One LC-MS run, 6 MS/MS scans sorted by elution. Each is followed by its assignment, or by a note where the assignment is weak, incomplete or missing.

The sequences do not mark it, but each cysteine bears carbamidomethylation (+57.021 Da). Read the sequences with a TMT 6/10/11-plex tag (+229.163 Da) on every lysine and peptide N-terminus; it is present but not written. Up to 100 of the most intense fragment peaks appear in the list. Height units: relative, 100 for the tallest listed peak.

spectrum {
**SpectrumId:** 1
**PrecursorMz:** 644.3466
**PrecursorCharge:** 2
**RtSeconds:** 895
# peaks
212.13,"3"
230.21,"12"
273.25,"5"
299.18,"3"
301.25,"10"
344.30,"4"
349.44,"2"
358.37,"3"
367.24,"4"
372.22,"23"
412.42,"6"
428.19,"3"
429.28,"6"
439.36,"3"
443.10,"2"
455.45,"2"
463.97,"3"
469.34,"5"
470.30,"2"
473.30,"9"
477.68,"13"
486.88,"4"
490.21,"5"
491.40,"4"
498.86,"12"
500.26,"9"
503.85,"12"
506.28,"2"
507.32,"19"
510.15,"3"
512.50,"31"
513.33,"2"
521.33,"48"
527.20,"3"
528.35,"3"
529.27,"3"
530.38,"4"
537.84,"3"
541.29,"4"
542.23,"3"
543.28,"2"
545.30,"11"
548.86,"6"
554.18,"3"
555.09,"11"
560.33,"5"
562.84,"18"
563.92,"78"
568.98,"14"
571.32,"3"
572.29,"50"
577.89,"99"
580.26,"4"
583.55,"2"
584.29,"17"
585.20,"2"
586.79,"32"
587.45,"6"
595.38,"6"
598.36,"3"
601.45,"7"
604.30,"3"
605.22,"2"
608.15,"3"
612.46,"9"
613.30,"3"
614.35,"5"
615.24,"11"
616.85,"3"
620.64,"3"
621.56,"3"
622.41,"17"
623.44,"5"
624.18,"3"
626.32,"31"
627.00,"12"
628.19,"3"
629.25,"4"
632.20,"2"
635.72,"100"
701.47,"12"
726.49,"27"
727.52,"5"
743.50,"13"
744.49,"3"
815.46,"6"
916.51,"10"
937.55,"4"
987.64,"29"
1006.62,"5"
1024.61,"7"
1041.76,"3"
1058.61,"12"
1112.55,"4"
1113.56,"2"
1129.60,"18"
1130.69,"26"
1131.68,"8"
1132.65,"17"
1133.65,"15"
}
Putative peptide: unassigned

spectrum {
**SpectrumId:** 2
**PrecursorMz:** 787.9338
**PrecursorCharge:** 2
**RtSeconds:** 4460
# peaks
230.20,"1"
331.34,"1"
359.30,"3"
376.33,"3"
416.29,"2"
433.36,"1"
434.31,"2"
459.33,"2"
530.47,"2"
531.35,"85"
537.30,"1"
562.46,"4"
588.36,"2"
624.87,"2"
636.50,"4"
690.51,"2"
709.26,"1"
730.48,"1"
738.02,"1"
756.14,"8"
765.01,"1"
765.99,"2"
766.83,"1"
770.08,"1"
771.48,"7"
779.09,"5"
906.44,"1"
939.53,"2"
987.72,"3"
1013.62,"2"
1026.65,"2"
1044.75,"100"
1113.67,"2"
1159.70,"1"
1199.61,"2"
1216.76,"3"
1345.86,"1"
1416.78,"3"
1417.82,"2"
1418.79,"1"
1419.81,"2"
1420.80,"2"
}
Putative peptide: EGDTGGPAVWK
Confidence: low
Ion assignments:
376.33 y1
562.46 y2
1044.75 y8
1216.76 y10
416.29 b2
531.35 b3
1013.62 b9
331.34 a1
779.09 p-H2O(2+)

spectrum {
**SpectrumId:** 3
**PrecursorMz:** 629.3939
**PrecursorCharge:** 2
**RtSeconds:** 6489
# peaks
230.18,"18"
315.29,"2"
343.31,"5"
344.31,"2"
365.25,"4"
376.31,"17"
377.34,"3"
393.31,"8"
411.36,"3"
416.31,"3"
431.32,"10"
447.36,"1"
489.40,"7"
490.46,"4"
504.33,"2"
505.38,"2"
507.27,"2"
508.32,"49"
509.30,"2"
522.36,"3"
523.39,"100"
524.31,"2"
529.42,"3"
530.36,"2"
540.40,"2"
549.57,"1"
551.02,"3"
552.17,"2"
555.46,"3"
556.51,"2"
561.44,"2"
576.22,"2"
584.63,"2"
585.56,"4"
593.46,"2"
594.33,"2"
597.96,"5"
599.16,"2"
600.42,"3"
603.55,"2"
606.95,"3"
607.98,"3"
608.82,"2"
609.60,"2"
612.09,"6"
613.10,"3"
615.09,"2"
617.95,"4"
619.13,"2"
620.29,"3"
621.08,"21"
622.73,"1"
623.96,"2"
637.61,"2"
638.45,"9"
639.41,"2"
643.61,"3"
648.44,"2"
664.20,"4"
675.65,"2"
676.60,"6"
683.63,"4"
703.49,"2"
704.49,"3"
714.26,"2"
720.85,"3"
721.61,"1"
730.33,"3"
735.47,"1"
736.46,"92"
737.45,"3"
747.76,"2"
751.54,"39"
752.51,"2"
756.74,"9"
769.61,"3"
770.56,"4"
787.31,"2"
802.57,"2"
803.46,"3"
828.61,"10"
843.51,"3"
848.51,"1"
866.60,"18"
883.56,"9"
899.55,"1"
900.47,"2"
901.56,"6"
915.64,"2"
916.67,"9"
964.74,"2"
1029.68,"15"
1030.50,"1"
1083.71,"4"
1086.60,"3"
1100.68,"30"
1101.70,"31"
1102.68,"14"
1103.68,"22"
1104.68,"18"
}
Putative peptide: no reliable match

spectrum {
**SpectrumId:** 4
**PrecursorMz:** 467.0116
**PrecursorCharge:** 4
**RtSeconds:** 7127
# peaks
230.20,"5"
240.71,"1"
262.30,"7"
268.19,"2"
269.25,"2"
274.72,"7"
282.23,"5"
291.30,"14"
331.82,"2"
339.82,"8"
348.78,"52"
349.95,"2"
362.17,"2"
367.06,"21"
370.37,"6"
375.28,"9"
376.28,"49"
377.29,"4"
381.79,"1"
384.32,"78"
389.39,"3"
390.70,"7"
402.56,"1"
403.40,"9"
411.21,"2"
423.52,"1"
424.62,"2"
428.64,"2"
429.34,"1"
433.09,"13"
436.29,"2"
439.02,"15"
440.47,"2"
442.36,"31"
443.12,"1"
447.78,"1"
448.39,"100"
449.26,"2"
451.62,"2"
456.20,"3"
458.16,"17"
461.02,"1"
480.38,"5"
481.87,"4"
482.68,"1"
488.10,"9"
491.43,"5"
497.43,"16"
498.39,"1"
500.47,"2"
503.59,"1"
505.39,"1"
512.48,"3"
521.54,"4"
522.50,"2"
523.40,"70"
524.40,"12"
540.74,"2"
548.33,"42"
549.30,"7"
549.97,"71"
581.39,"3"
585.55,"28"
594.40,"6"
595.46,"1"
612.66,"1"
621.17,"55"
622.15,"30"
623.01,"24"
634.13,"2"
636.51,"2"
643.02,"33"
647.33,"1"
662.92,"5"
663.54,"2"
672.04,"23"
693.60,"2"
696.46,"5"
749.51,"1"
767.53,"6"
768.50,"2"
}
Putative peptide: unassigned

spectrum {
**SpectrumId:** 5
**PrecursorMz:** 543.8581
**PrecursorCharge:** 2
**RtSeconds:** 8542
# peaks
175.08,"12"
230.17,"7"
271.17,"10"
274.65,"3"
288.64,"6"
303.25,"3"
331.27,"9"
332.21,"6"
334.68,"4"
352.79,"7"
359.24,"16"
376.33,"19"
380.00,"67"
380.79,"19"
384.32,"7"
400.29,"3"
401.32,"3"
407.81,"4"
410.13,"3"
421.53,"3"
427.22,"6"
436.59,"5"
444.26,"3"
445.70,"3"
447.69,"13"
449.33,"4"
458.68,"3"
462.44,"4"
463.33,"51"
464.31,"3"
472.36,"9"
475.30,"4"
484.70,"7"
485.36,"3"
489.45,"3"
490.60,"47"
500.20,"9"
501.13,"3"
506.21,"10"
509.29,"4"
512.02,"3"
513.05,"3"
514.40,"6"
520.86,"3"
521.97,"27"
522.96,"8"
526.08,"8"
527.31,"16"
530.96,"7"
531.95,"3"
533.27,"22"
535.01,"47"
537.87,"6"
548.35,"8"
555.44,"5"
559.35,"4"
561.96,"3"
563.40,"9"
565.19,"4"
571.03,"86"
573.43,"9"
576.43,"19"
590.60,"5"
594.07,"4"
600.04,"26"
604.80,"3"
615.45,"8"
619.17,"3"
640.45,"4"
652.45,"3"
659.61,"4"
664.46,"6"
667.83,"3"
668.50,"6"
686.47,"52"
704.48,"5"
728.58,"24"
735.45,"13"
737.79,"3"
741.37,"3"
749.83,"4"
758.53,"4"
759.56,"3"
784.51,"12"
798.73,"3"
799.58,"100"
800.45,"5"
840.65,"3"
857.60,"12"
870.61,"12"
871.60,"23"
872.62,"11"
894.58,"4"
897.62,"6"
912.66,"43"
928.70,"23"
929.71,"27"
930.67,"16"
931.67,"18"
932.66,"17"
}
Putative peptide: EITLLLR
Confidence: low
Not ruled out: ELTLLLR [low]
Mass alone cannot separate the I and L versions.
Ion assignments (best match):
175.08 y1
401.32 y3
514.40 y4
615.45 y5
728.58 y6
359.24 b1
472.36 b2
573.43 b3
686.47 b4
799.58 b5
912.66 b6
384.32 y3-NH3
555.44 b3-H2O
668.50 b4-H2O
894.58 b6-H2O
331.27 a1
444.26 a2
535.01 p-H2O(2+)
800.45 b5+i

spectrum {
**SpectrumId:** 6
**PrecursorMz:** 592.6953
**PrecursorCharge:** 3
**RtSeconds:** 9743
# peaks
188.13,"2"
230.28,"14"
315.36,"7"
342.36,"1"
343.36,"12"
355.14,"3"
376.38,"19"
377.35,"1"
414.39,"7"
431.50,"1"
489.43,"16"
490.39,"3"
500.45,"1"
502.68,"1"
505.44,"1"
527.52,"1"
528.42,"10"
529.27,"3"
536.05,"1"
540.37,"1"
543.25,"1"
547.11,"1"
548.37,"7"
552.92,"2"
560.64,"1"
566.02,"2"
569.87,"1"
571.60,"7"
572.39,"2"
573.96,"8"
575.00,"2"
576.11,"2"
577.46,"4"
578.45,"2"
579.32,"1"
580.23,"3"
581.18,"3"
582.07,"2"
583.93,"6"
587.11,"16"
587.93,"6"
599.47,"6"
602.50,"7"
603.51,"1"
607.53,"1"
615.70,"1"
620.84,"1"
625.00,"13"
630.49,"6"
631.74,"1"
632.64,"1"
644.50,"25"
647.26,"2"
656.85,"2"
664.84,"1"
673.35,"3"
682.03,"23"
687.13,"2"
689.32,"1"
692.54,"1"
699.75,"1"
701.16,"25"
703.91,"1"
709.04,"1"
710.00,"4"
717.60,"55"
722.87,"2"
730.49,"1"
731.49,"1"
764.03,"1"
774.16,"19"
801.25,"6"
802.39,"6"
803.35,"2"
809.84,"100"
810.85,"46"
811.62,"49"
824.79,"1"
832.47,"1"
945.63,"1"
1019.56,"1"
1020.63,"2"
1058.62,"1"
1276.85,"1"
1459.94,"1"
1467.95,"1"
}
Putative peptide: no reliable match

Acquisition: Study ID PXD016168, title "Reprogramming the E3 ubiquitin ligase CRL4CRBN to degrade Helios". The origin of the sample is Homo sapiens. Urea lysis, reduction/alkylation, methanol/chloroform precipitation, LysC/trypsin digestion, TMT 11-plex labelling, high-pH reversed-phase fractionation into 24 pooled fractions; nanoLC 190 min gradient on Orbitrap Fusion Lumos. Conditions of this sample: run type: fraction series; strain: Jurkat; material: cells; health: T-cell acute lymphoblastic leukemia cell line; time: 4 hours; tmt channels: vehicle (DMSO) x3, ALV1 1 µM, ALV2 1 µM; fraction: 20. Enzyme: trypsin. Recorded with CID fragmentation (instrument: Orbitrap Fusion Lumos). Fragments were measured at unit resolution, so match them within 0.5 m/z.